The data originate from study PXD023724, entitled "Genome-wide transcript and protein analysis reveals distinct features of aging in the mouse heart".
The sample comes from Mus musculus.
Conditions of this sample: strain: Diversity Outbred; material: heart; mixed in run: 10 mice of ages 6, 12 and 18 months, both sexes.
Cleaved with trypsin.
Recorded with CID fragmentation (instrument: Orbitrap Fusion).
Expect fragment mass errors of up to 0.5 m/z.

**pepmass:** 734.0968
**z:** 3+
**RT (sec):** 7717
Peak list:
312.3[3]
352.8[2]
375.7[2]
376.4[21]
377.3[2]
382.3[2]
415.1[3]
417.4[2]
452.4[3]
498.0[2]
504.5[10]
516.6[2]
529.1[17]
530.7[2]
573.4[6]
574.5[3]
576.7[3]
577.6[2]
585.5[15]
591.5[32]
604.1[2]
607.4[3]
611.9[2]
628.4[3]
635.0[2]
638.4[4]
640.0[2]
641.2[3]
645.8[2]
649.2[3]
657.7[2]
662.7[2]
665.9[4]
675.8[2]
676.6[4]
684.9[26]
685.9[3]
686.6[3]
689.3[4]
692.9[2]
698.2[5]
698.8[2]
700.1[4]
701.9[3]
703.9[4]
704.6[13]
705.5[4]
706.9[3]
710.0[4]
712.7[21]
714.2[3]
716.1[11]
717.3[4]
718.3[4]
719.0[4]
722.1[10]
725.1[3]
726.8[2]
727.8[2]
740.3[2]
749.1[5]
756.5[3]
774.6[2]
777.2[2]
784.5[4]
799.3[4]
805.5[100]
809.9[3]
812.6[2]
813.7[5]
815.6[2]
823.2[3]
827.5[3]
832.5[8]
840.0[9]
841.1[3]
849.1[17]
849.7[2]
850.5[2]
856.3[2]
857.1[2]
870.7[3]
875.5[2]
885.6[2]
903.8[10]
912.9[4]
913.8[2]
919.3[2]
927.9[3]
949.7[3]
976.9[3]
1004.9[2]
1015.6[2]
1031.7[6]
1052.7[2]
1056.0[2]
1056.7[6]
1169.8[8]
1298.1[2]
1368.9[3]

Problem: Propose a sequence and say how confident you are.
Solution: (tmt)-LQTQLNELQAQLSQK(tmt) (99%)

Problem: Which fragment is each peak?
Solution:
y1+	376.4
y2+	504.5
y3+	591.5
y4+	704.6
y6+	903.8
y7+	1031.7
b5+	813.7
b7+	1056.7
b7++	529.1
b8+	1169.8
b8++	585.5
b10+	1368.9
b10++	684.9
b12++	805.5
b13++	849.1
y6-H2O+	885.6
b13-H2O++	840.0
y1+ 13C	377.3
y4+ 13C	705.5

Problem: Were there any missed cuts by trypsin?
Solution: No, none.

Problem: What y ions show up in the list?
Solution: y1, y2, y3, y4, y6 and y7.

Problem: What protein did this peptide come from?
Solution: Nuclear mitotic apparatus protein 1 (Numa1, E9Q7G0), residues 1571 to 1585.

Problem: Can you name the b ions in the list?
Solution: b5, b7, b8, b10, b12 and b13.